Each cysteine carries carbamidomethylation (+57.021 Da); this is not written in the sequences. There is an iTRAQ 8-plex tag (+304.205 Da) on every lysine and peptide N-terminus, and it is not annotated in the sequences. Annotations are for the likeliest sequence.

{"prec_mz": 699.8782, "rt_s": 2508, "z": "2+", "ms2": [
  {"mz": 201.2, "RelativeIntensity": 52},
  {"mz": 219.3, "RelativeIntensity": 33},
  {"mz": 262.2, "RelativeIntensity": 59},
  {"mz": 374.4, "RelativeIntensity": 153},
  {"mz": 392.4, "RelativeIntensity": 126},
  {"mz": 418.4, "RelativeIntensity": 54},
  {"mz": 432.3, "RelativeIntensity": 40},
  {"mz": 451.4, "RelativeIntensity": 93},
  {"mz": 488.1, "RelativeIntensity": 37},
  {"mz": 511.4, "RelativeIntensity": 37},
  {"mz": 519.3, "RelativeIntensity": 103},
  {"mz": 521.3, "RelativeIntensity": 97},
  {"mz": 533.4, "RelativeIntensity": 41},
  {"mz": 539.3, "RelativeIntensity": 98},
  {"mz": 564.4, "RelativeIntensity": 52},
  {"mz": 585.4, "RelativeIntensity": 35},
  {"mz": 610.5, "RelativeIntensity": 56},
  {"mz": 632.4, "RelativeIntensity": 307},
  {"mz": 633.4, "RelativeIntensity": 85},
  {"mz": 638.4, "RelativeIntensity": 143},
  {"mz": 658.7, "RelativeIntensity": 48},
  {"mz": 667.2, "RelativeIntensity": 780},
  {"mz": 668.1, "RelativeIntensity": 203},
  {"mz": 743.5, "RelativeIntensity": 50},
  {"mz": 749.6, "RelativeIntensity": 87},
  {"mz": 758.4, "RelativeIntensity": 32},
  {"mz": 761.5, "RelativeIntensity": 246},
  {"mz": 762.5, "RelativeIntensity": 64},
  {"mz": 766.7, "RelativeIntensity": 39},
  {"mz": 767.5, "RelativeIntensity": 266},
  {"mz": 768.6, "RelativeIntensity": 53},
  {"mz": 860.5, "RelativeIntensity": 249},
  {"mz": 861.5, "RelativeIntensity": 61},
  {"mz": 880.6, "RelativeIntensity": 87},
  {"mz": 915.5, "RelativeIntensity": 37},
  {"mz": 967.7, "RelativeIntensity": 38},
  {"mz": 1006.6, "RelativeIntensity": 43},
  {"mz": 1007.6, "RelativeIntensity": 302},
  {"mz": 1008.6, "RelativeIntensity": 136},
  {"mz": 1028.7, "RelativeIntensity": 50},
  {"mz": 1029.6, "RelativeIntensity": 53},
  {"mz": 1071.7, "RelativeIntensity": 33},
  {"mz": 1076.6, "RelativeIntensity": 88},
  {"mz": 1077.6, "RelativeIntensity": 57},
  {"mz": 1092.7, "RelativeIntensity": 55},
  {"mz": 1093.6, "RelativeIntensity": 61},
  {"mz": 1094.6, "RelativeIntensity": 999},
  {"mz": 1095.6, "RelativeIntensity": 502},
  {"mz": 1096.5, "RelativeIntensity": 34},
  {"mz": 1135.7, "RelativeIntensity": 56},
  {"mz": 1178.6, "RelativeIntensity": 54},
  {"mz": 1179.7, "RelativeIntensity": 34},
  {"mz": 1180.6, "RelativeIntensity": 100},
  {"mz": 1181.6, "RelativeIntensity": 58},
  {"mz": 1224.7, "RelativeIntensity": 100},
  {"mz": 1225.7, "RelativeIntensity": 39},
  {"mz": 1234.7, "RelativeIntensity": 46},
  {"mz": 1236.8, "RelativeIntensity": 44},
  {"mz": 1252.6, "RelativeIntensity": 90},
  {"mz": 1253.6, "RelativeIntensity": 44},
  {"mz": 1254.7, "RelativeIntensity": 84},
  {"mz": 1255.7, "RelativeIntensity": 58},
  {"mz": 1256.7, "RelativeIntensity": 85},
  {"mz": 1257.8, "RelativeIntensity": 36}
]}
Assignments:
m/z 432.3: y4
m/z 519.3: y5
m/z 632.4: y6
m/z 761.5: y7
m/z 860.5: y8
m/z 1007.6: y9
m/z 392.4: b1
m/z 539.3: b2
m/z 638.4: b3
m/z 767.5: b4
m/z 880.6: b5
m/z 967.7: b6
m/z 1224.7: b9
m/z 743.5: y7-H2O
m/z 521.3: b2-H2O
m/z 749.6: b4-H2O
m/z 1006.6: b7-H2O
m/z 511.4: a2
m/z 610.5: a3
m/z 633.4: y6 isotope
m/z 762.5: y7 isotope
m/z 768.6: b4 isotope
m/z 861.5: y8 isotope
m/z 1008.6: y9 isotope
m/z 1225.7: b9 isotope
Proposed peptide: SFVELSGAER, 99%
Modified residues: only the fixed ones; Intensity explained: 39%; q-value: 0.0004; Measured neutral mass: 1397.742 Da

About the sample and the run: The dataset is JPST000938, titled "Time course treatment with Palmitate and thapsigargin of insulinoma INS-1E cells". Organism: Rattus rattus. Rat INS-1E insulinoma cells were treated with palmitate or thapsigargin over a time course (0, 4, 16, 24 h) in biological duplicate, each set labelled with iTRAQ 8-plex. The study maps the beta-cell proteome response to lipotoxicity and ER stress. Sample details: material: INS-1E insulinoma cells; strain: INS-1E. The proteins were cleaved with trypsin. Data were collected with CID fragmentation on LTQ Orbitrap Velos. Fragments were measured at unit resolution, so match them within 0.5 m/z.